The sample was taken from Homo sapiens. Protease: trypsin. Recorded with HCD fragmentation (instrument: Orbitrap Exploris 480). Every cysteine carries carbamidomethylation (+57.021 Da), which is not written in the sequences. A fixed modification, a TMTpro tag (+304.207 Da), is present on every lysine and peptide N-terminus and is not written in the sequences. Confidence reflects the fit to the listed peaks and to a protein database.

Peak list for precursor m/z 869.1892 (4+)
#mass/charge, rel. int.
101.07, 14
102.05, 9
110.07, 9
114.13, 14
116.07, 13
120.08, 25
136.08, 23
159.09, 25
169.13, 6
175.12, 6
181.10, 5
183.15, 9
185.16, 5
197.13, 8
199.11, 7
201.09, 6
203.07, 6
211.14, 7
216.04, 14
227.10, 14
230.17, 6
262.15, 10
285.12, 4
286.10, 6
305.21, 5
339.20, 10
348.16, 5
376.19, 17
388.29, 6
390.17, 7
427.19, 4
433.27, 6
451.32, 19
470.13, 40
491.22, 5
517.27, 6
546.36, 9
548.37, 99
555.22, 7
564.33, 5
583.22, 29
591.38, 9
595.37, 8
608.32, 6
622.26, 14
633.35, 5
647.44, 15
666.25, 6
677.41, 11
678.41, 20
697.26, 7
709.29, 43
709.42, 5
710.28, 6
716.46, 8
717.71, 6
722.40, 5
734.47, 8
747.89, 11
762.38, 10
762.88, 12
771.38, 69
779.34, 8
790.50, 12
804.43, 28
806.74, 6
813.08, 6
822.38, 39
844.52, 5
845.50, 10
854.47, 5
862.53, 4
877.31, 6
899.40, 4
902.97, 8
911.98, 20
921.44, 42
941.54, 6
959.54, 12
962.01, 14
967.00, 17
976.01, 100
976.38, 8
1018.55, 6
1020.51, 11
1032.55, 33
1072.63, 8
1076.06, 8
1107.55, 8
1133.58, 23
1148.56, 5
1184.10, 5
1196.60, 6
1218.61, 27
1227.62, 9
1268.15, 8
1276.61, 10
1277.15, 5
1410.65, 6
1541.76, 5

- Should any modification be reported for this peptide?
  None.

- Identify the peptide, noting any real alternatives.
  QLYEEEIRELQSQISDTSVVLSMDNSR
Match confidence: 0.99

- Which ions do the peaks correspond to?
  101.07: Imm-Q; 102.05: Imm-E; 136.08: Imm-Y; 175.12: y1; 203.07: SD internal; 262.15: y2; 305.21: cleaved tag; 376.19: y3; 433.27: b1; 491.22: y4; 546.36: b2; 622.26: y5; 709.29: y6; 709.42: b3; 747.89: b9^2+; 762.38: y14^2+; 762.88: y14^2+ isotope; 804.43: b10^2+; 822.38: y7; 902.97: b12-H2O^2+; 911.98: b12^2+; 921.44: y8; 967.00: b13-H2O^2+; 976.01: b13^2+; 1020.51: y9; 1032.55: b14^2+; 1076.06: b15^2+; 1107.55: y10; 1133.58: b16^2+; 1184.10: b17^2+; 1218.61: b18-H2O^2+; 1227.62: b18^2+; 1268.15: b19-H2O^2+; 1277.15: b19^2+; 1410.65: y13